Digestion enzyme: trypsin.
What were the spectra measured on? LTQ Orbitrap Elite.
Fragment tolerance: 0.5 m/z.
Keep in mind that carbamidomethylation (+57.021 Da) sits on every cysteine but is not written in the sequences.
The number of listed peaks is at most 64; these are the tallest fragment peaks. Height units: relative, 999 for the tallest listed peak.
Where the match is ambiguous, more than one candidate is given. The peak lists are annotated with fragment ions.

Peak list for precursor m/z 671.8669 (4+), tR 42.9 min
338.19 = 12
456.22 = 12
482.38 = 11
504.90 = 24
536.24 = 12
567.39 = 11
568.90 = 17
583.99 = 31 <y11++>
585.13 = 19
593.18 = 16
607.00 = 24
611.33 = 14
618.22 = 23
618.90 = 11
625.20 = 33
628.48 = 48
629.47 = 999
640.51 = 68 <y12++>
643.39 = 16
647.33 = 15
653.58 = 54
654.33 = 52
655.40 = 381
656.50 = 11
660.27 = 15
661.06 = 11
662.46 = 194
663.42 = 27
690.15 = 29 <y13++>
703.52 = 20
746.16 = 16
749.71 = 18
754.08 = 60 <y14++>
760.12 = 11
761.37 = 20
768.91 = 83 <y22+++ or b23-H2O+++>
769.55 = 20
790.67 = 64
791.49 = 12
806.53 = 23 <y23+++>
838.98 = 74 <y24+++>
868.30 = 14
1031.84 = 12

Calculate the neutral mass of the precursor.
The value is 2683.438 Da, the product of (m/z − 1.00728) and 4.

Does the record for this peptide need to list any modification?
Negative.

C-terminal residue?
That is lysine (K).

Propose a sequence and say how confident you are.
VAPLGGKPMVEVQVLPAVHVADNESK
How sure: confident, 99%
Other contenders: nothing close

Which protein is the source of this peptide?
3-hydroxyacyl-CoA dehydrogenase C-terminal domain-containing protein (Tb10.6k15.1930, Q38AB1), residues 621 to 646.

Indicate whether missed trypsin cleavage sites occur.
No, none.

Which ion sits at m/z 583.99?
m/z: 583.99 | Ion: y11++ | Description: the last 11 residues (PAVHVADNESK), charge 2+